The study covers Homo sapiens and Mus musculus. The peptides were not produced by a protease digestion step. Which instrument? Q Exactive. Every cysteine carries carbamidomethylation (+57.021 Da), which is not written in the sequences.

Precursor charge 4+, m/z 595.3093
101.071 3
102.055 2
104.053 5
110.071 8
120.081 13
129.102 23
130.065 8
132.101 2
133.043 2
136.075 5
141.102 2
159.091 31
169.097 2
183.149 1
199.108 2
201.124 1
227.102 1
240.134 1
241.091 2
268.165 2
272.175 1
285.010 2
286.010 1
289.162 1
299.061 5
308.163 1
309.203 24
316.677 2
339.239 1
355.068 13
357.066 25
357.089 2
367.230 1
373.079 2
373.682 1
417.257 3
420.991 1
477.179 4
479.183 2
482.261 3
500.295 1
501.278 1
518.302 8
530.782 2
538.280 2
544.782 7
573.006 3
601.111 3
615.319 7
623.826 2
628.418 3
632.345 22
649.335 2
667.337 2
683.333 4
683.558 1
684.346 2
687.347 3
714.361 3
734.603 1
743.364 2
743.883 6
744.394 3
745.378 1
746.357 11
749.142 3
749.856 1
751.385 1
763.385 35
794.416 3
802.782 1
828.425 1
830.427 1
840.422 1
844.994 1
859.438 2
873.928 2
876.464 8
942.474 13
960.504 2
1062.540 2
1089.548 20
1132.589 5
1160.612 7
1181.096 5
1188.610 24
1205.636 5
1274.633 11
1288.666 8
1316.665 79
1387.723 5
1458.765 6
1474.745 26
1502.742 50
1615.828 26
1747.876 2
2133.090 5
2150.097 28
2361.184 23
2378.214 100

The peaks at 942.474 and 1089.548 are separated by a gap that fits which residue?
The gap is 147.074, which matches phenylalanine (F), residue mass 147.068.

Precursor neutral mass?
The value is 2377.208 Da, the product of (m/z − 1.00728) and 4.

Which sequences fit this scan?
- LDSRRAQDFVQWLMNTKRN: almost certain

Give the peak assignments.
y2 +RN at 289.16; y3 +K at 417.26; y4 +T at 518.30; y5 +N at 632.35; y5(2+) at 316.68; y6 +M at 763.39; y7 +L at 876.46; y8 +W at 1062.54; y13(2+) at 840.42; y17 at 2150.10; y17(4+) at 538.28; b8 at 942.47; b9 +F at 1089.55; b10 +V at 1188.61; b11 +Q at 1316.67; b12 +W at 1502.74; b13 +L at 1615.83; b14(2+) +M at 873.93; y4-H2O at 500.30; y4-NH3 at 501.28; y5-NH3 at 615.32; y5-NH3(2+) at 308.16; y6-H2O at 745.38; y6-NH3 at 746.36; y6-NH3(2+) at 373.68; y7-NH3 at 859.44; y17-NH3 at 2133.09; b12-NH3(2+) at 743.36; a2 at 201.12; a10 at 1160.61; a11 at 1288.67; a12 at 1474.75; precursor at 2378.21; imm. Q at 101.07; imm. M at 104.05; imm. F at 120.08; imm. W at 159.09